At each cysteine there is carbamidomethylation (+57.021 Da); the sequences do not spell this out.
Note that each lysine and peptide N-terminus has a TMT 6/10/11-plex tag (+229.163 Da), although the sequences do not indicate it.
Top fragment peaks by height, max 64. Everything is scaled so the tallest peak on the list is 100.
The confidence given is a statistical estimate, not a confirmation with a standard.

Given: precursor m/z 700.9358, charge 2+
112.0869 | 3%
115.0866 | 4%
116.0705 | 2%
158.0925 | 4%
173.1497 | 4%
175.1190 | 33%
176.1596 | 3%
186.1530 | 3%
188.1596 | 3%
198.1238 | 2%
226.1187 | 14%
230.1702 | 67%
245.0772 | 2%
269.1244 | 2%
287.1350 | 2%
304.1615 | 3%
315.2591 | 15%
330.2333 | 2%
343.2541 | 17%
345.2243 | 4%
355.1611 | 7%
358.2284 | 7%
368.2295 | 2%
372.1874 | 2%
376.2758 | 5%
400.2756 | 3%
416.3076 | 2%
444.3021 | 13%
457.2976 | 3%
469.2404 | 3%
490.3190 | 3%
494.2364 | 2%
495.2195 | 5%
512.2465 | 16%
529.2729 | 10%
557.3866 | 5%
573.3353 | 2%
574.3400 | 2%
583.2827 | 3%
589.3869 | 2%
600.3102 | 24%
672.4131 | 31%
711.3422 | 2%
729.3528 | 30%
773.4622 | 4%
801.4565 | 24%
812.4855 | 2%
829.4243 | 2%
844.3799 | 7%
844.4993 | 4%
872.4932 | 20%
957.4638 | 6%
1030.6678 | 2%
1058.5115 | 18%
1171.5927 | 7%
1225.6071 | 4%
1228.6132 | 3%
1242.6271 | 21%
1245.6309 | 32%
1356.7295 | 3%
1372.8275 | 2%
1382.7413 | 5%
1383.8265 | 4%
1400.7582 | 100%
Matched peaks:
* 230.17 = cleaved tag
* 330.23 = a1
* 358.23 = b1
* 376.28 = y1
* 457.30 = b2
* 490.32 = y2
* 589.39 = y3
* 812.49 = b5
Top hit: QVQNLVNK
Match probability: 0.90
Explained intensity: 14%; Bonds covered: 5 of 7; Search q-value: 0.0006; Protein match: Desmoplakin (DSP, P15924); Precursor neutral mass: 1399.857 Da

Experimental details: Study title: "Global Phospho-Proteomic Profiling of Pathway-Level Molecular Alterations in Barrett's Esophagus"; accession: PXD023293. This one is from Homo sapiens. Recorded for this sample: material: esophageal biopsy; multiplexed: Barrett's esophagus, paired adjacent normal and non-Barrett's control biopsies. The proteins were cleaved with trypsin. MS instrument: Q Exactive HF-X. Fragment peaks have been charge-reduced to 1+ wherever their charge could be determined.